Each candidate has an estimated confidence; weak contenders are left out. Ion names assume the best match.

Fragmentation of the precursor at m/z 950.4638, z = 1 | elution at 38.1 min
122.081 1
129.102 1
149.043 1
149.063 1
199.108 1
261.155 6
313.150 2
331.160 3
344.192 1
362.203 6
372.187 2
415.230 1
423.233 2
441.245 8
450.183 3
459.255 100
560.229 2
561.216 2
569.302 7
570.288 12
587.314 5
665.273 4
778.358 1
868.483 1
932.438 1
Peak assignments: 261.155 y3+ | 362.203 y4+ | 459.255 y5+ | 129.102 y1-H2O+ | 344.192 y4-H2O+ | 441.245 y5-H2O+ | 932.438 parent-H2O+ | 199.108 PT internal | 313.150 NPT internal
Best candidate: YVDNPTGGK
Match confidence: 0.90
Could also be: -
Mods: none
Molecular formula: C41H63N11O15
Calculated mass: 949.4505 Da
Precursor error: +6.3 ppm
Bond coverage: 3 of 8
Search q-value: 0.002
From protein: Mediator of RNA polymerase II transcription subunit 13-like (MED13L, Q71F56)
Position in protein: 1285-1293
Measured neutral mass: 949.457 Da
Residues the ladder does not order: Y1-N4, G7-K9

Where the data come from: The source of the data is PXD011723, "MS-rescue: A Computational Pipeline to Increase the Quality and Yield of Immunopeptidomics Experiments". Sample from Homo sapiens. Detergent lysis, W6/32 anti-HLA class I immunoprecipitation, acid elution, reversed-phase prefractionation pooled into two fractions (odd/even), nano-UPLC-MS/MS on Orbitrap Fusion Lumos, unspecific cleavage, label-free. No enzymatic digestion preceded the measurement of these peptides. The mass spectrometer was Orbitrap Fusion Lumos.